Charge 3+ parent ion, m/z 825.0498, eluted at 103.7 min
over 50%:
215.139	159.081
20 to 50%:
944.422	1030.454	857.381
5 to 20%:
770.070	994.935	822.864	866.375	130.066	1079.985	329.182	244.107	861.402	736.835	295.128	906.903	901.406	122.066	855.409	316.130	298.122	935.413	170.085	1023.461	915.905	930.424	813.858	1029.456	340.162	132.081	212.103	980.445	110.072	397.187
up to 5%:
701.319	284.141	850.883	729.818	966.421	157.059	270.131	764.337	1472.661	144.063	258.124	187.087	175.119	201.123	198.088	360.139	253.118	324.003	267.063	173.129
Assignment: WPNQPTHPNNSGAAGDSVGWANPV
ID confidence: 90%
Explained intensity: 50%; Measured neutral mass: 2472.128 Da; Order not shown by the fragments: W1-P2, N3-H7, P8-A13, G15-D16, W20-A21, P23-V24
Annotated peaks: 110.072 = imm H; 212.103 = int PN; 215.139 = y2; 244.107 = int GW; 258.124 = int WA; 284.141 = b2; 329.182 = y3; 340.162 = int PNQ; 701.319 = b13²⁺; 736.835 = b14²⁺; 813.858 = b16-H2O²⁺; 822.864 = b16²⁺; 857.381 = b17-H2O²⁺; 861.402 = b7; 866.375 = b17²⁺; 906.903 = b18-H2O²⁺; 915.905 = b18²⁺; 935.413 = b19-H2O²⁺; 944.422 = b19²⁺; 1472.661 = b14

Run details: Organism(s): Arabidopsis thaliana. The digesting enzyme was trypsin. The mass spectrometer was Orbitrap Exploris 480.